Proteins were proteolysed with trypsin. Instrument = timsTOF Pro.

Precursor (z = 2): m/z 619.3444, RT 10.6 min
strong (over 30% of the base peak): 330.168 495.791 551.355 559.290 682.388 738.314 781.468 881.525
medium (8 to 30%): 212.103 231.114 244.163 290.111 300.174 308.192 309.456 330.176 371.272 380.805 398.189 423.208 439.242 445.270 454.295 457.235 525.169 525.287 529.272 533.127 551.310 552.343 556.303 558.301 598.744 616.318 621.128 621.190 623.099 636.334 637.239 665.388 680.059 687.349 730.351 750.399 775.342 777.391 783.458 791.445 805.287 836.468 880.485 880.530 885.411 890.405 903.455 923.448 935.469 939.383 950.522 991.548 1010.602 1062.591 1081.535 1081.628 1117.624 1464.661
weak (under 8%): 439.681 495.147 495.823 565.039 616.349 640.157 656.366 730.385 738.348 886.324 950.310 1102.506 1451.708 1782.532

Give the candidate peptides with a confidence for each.
ASAQVVMPPIPK (0.99)

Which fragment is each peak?
244.16 y2 +PK, 454.30 y4 +PI, 551.36 y5 +P, 682.39 y6 +M, 781.47 y7 +V, 880.53 y8 +V, 457.24 b5, 556.30 b6 +V, 687.35 b7 +M, 991.55 y9-NH3, 1062.59 y10-NH3, 212.10 b3-H2O, 308.19 PPI internal